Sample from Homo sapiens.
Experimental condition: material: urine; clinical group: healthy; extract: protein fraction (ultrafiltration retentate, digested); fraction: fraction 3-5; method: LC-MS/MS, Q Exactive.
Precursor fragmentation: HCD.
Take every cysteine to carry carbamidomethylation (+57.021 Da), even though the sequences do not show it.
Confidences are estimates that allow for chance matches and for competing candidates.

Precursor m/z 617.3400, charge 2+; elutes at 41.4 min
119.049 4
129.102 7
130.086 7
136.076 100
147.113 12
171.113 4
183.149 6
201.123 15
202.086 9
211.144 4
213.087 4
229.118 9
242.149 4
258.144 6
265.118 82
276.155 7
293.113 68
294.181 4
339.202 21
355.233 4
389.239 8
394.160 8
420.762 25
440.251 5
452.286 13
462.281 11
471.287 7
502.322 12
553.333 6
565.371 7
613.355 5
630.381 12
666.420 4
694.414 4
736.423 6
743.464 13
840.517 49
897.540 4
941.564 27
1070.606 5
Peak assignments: y1 +K at 147.113, y2 +E at 276.155, y3 +L at 389.239, y4 +L at 502.322, y5 +Q at 630.381, y6 +L at 743.464, y7 +P at 840.517, y7^2 at 420.762, y8 +T at 941.564, y8^2 at 471.287, y9 +E at 1070.606, b2 +YE at 293.113, b3 +T at 394.160, y1-H2O at 129.102, y1-NH3 at 130.086, y2-H2O at 258.144, y5-NH3 at 613.355, y8-H2O^2 at 462.281, a2 at 265.118, internal PL-CO at 183.149, internal PL at 211.144, internal LQ at 242.149, internal PLQ at 339.202, internal LQL at 355.233, internal TPLQ at 440.251, internal PLQL at 452.286, internal PLQLL at 565.371, internal PLQLLE at 694.414, Y immonium at 136.076
Interpretation: YETPLQLLEK, 0.99
Modifications: none
Chemical formula: C57H92N12O18
Precursor mass error: +0.2 ppm
Matched intensity: 89%
From protein: Macrophage colony-stimulating factor 1 (CSF1, P09603)
Residues: 139-148